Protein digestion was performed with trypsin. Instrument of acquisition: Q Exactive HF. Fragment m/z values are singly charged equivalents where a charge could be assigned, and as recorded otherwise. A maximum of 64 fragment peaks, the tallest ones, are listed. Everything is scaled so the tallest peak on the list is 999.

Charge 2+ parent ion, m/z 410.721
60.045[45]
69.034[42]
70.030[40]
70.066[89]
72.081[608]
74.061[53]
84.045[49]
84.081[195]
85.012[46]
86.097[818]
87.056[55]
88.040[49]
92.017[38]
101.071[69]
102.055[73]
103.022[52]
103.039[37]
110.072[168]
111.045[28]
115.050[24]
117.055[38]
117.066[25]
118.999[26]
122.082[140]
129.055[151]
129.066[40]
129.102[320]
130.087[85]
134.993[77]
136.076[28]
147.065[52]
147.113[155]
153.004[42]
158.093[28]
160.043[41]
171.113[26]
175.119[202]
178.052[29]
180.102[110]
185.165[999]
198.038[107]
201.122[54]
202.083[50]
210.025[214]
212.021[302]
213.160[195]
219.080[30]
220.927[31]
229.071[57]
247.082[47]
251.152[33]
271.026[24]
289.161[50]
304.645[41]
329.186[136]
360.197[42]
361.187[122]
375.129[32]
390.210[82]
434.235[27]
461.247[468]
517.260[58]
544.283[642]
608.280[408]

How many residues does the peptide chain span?
Its length is 7 residues.

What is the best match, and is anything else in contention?
VIM(+15.99)ATNR [90%] or VLM(+15.99)ATNR [5%]

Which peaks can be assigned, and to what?
185.165 is a2, 86.097 is imm(L/I), 544.283 is y5-CH4SO, 72.081 is imm(V), 461.247 is y4, 608.280 is y5, 175.119 is y1, 213.160 is b2, 329.186 is y6-CH4SO²⁺, 361.187 is y6²⁺, 390.210 is y3, 87.056 is imm(N), 74.061 is imm(T), 289.161 is y2, 360.197 is b3, 304.645 is y5²⁺, 219.080 is int M(+15.99)A, 158.093 is y1-NH3

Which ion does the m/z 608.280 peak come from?
m/z 608.280 corresponds to y5, i.e. the last 5 residues (MATNR), charge 1+.

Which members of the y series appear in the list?
y1, y2, y3, y4, y5 and y6.